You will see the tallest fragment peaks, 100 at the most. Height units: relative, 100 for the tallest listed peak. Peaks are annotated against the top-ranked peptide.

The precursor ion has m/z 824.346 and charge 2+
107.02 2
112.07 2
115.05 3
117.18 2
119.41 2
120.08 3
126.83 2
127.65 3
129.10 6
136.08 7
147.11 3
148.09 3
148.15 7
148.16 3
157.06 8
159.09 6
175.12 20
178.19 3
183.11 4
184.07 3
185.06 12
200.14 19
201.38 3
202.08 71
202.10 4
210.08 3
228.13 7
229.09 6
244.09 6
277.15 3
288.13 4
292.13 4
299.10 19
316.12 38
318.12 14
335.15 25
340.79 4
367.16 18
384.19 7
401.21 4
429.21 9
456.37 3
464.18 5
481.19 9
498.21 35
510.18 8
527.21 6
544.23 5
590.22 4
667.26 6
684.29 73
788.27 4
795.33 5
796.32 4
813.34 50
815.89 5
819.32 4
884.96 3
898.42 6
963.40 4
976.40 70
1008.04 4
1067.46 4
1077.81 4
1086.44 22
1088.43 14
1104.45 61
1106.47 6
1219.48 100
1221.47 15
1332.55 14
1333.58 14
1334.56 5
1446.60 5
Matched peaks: 175.12 is y1; 335.15 is y2; 498.21 is y3; 684.29 is y4; 813.34 is y5; 976.40 is y6; 1104.45 is y7; 1219.48 is y8; 1446.60 is y10; 202.08 is b2; 316.12 is b3; 429.21 is b4; 544.23 is b5; 318.12 is y2-NH3; 481.19 is y3-NH3; 667.26 is y4-NH3; 795.33 is y5-H2O; 1086.44 is y7-H2O; 184.07 is b2-H2O; 185.06 is b2-NH3; 299.10 is b3-NH3; 527.21 is b5-NH3; 288.13 is a3; 401.21 is a4; 200.14 is NL-CO internal; 228.13 is NL internal; 229.09 is NN internal; 244.09 is DQ internal; 136.08 is imm Y; 159.09 is imm W
Sequences that fit:
1. SNNLDQYEWYC[+57.0215]R - 99%
Modifications: carbamidomethylation on C11 | Formula: C71H98N20O24S | Calculated monoisotopic mass: 1646.6784 Da | Intensity explained: 75% | Bond coverage: 10 of 11 | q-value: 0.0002 | Precursor neutral mass: 1646.677 Da

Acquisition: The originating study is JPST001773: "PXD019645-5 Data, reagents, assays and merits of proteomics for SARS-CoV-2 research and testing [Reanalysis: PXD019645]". Cell lysate digested and fractionated offline (about 48 fractions); fractions analysed by LC-MS/MS on an Orbitrap Fusion Lumos, processed with MaxQuant. Digested with trypsin. MS/MS acquired on Orbitrap Fusion Lumos.